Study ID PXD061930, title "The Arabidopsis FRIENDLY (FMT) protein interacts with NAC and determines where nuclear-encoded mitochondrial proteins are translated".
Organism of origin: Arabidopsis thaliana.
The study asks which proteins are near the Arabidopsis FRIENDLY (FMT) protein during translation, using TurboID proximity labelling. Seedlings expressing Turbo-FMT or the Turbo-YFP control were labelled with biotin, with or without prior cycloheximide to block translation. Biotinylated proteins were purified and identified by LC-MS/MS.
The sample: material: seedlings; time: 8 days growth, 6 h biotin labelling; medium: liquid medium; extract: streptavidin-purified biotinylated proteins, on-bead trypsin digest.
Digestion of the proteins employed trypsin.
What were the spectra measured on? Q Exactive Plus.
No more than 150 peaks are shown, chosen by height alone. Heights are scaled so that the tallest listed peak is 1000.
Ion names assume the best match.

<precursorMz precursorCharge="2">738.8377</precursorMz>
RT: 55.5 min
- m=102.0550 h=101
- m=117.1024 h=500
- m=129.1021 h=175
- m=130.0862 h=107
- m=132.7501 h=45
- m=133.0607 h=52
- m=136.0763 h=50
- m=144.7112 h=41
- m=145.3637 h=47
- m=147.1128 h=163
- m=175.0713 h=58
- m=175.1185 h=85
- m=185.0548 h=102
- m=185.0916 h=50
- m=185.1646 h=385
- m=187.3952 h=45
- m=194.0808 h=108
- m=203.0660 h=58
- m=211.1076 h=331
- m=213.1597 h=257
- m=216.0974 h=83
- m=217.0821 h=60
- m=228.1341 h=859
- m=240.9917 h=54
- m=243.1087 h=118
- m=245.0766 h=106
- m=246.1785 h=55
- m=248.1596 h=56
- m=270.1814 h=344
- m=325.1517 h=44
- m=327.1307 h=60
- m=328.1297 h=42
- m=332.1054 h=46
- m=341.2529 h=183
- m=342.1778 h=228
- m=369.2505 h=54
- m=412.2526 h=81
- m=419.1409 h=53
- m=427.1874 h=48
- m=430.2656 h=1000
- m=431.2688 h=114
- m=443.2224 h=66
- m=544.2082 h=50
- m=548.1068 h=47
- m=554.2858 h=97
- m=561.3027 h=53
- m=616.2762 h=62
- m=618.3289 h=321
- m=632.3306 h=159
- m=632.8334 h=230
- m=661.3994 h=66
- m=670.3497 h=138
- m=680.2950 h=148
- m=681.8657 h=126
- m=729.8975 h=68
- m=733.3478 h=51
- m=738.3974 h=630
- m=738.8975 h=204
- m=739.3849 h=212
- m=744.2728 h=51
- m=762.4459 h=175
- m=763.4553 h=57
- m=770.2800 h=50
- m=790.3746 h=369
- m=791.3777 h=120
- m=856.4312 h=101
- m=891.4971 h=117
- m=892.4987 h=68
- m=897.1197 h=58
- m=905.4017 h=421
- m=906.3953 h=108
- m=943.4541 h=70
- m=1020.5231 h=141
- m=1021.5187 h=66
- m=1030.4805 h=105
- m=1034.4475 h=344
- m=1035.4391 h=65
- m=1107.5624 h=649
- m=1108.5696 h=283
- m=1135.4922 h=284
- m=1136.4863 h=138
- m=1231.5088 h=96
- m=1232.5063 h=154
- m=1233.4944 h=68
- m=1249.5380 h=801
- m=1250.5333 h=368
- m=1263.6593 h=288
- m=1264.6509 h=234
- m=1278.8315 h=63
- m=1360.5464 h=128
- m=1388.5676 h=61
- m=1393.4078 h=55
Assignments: y1 = 147.1128 | y2 = 246.1785 | y4 = 430.2656 | y5 = 561.3027 | y6 = 618.3289 | y7 = 733.3478 | y8 = 790.3746 | y9 = 905.4017 | y10 = 1034.4475 | y11 = 1135.4922 | y12 = 1249.5380 | b2 = 228.1341 | b3 = 342.1778 | b4 = 443.2224 | y1-H2O = 129.1021 | y1-NH3 = 130.0862 | y4-H2O = 412.2526 | y12-NH3 = 1232.5063 | y12-H2O(2+) = 616.2762 | y13-H2O(2+) = 680.2950 | b2-NH3 = 211.1076 | b3-NH3 = 325.1517 | internal PS = 185.0916 | internal NT = 216.0974 | internal ED-CO = 217.0821 | internal QN = 243.1087 | internal ED = 245.0766 | imm. E = 102.0550 | y4+i = 431.2688 | y8+i = 791.3777 | y11+i = 1136.4863 | y12+i = 1250.5333
Peptide call: VQNTEDGDGMPSVK
Estimated probability: 0.99
Mods: none
Molecular formula: C59H97N17O25S
Calculated mass: 1475.6562 Da
Matched intensity: 48%
Bonds covered: 11 of 13
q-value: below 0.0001
Neutral mass: 1475.661 Da